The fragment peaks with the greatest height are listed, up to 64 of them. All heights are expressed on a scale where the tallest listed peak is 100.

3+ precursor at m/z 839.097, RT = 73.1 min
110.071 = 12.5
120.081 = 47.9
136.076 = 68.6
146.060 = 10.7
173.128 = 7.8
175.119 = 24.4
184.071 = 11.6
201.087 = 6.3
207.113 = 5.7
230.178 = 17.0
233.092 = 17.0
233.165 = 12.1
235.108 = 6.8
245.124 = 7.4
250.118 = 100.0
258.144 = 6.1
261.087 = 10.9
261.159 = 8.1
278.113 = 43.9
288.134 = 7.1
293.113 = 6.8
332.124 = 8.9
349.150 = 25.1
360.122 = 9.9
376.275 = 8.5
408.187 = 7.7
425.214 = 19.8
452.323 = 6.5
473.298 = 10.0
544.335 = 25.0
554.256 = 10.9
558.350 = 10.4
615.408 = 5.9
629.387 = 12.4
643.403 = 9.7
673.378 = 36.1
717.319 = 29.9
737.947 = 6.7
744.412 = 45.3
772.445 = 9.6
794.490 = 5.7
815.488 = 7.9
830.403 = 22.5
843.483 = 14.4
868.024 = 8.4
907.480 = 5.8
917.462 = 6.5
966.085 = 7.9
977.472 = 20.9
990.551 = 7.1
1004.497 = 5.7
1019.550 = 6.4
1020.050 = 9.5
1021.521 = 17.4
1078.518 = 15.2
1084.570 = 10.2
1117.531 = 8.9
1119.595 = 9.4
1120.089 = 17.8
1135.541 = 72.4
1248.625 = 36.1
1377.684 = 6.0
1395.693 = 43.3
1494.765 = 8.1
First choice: NYAEAK[+229.1629]DVFLGTFLYEYSR
Estimated confidence: firm, 99%
Formula: C115[13C]4H172N25[15N]O34; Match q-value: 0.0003; Source protein: Albumin (Alb, P07724); Location: 342-360; Order not fixed by the main ion series: N1-Y2, A5-D7, Y17-S18
Fragment assignments: {"120.081": "Imm-F", "136.076": "Imm-Y", "175.119": "y1", "201.087": "internal-AE", "207.113": "internal-YA-CO", "233.165": "internal-FL-CO", "235.108": "internal-YA", "245.124": "y2-NH3", "250.118": "a2", "261.087": "b2-NH3", "261.159": "internal-FL", "278.113": "b2", "293.113": "internal-YE", "332.124": "b3-NH3", "349.150": "b3", "408.187": "y3-NH3", "425.214": "y3", "554.256": "y4", "717.319": "y5", "830.403": "y6", "977.472": "y7", "1019.550": "y15(2+)", "1020.050": "y15(2+) iso1", "1021.521": "b7", "1078.518": "y8", "1117.531": "y9-H2O", "1119.595": "y17(2+)", "1120.089": "y17(2+) iso1", "1135.541": "y9", "1248.625": "y10", "1377.684": "y11-H2O", "1395.693": "y11", "1494.765": "y12"}

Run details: This sample is of Mus musculus origin. Sample details: strain: C57BL/6N; sex: male and female mixed in TMT set. Enzyme used for proteolysis: trypsin. The peptide ions were fragmented by HCD; the mass spectrometer was Orbitrap Exploris 240.